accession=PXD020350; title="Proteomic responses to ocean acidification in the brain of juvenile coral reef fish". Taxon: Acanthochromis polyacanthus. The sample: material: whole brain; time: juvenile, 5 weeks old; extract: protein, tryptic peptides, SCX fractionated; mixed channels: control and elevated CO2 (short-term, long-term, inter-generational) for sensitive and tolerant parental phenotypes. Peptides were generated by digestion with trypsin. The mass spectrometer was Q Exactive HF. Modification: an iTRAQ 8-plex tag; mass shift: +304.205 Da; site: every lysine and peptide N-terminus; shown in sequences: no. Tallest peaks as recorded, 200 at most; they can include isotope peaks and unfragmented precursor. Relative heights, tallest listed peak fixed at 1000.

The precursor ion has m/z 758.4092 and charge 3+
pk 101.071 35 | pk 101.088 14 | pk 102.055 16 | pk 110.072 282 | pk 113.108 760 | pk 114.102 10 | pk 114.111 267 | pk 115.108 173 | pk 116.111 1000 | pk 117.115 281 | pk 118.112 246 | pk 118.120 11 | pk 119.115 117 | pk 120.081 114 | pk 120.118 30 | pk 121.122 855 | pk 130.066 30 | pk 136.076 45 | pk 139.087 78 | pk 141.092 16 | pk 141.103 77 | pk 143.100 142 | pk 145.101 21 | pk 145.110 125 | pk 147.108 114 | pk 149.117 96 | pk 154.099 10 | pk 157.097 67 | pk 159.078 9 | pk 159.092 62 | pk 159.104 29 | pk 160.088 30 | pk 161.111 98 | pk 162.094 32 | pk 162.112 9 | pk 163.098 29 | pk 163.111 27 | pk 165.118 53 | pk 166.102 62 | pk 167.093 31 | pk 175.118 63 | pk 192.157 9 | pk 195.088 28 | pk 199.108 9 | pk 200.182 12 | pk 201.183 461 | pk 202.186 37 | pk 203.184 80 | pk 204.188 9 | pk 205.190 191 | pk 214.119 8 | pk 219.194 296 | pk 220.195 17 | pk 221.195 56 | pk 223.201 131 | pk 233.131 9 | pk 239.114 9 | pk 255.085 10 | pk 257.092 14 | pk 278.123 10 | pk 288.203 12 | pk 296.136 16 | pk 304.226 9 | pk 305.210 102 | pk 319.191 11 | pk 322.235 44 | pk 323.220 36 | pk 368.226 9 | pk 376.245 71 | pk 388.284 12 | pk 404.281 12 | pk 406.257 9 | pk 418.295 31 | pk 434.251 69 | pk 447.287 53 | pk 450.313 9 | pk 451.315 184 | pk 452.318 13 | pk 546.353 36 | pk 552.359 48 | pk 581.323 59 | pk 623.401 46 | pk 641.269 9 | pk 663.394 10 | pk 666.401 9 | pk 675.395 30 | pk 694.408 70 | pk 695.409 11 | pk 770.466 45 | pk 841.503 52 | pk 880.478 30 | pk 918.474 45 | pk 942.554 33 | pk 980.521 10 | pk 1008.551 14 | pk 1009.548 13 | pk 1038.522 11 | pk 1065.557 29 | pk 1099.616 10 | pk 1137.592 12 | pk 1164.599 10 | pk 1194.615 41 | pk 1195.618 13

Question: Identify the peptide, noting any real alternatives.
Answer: EFLWQEGHTAFATK
Certainty: 99%

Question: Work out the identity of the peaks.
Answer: 101.071: Q immonium; 102.055: E immonium; 110.072: H immonium; 113.108: reporter ion; 114.102: reporter ion; 114.111: reporter ion; 115.108: reporter ion; 116.111: reporter ion; 117.115: reporter ion; 118.112: reporter ion; 118.120: reporter ion; 119.115: reporter ion; 120.118: reporter ion; 121.122: reporter ion; 159.092: W immonium; 278.123: internal GHT-H2O; 296.136: internal GHT; 305.210: cleaved tag; 406.257: a1; 434.251: b1; 451.315: y1; 452.318: y1 isotope; 552.359: y2; 581.323: b2; 623.401: y3; 666.401: a3; 694.408: b3; 695.409: b3 isotope; 770.466: y4; 841.503: y5; 880.478: b4; 942.554: y6; 1008.551: b5; 1009.548: b5 isotope; 1137.592: b6; 1194.615: b7; 1195.618: b7 isotope

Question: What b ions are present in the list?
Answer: b1, b2, b3, b4, b5, b6 and b7.

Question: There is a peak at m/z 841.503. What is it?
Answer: The peak at m/z 841.503 is assigned to y5, which represents the last 5 residues (AFATK), charge 1+.

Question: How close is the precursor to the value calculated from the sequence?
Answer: Computed m/z 758.4107, giving -1.9 ppm error.

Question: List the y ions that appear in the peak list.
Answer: y1, y2, y3, y4, y5 and y6.